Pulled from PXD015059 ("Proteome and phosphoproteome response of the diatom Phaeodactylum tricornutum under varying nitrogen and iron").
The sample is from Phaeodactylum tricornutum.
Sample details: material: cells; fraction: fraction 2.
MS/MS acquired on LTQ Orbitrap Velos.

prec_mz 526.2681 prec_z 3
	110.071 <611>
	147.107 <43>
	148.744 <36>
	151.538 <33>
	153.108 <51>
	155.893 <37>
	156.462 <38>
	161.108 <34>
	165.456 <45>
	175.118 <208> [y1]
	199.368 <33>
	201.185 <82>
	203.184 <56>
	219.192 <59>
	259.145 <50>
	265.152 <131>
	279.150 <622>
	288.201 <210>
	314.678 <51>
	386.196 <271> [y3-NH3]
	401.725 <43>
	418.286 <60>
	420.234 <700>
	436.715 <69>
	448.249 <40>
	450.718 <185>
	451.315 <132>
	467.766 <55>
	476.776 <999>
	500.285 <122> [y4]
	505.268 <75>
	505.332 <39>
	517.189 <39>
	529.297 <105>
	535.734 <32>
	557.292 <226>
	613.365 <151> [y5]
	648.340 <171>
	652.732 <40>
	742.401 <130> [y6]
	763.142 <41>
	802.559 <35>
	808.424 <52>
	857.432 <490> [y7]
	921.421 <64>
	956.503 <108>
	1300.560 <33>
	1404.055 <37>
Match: [iTRAQ8plex]-P[Oxidation]SNTDELPPMR
Reliability: near certain
PTMs: an iTRAQ 8-plex tag on the N-terminus and oxidation on P1; Monoisotopic mass: 1575.7870 Da; Bonds covered: 5 of 10